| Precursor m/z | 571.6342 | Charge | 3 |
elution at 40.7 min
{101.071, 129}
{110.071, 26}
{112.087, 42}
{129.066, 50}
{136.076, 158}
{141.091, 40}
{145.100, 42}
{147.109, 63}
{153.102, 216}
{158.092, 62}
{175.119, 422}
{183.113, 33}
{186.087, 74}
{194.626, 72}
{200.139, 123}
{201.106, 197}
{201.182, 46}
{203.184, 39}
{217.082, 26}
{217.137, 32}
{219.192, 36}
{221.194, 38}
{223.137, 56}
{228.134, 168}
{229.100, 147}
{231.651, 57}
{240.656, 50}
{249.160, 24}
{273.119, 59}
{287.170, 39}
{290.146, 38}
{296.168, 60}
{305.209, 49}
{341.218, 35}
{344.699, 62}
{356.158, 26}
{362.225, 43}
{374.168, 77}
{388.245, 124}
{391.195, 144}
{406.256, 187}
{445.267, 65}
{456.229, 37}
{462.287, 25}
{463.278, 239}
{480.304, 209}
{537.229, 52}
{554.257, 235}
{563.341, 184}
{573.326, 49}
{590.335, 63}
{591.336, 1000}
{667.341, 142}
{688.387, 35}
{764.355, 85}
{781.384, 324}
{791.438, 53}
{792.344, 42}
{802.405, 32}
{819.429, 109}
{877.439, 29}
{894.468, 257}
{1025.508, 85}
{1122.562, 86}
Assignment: [iTRAQ8plex]-TGQPMINLYTDR, probability 99%
Mods: an iTRAQ 8-plex tag on the N-terminus
Calculated monoisotopic mass: 1711.8870 Da
Explained intensity: 76%
Cleavages seen: 11 of 11
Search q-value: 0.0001
Observed mass: 1711.881 Da
Order not shown by the fragments: none
Fragment assignments: Q immonium = 101.071, R-NH3 immonium = 112.087, Y immonium = 136.076, y1-NH3+ = 158.092, y1+ = 175.119, int(GQ) = 186.087, int(IN-CO) = 200.139, int(PM-CO) = 201.106, int(TD) = 217.082, int(IN) = 228.134, int(PM) = 229.100, y2-NH3+ = 273.119, y2+ = 290.146, int(INL) = 341.218, y3-NH3+ = 374.168, y3+ = 391.195, b1+ = 406.256, b2-H2O+ = 445.267, int(PMIN) = 456.229, b2+ = 463.278, y4-NH3+ = 537.229, y4+ = 554.257, a3+ = 563.341, b3-H2O+ = 573.326, b3+ = 591.336, y5+ = 667.341, b4+ = 688.387, y6-NH3+ = 764.355, y6+ = 781.384, a5+ = 791.438, b5-NH3+ = 802.405, b5+ = 819.429, y7-NH3+ = 877.439, y7+ = 894.468, y8+ = 1025.508, y9+ = 1122.562

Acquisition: The analysed material came from Capra hircus. Peptides were generated by digestion with trypsin. Mass spectrometer used: Q Exactive HF.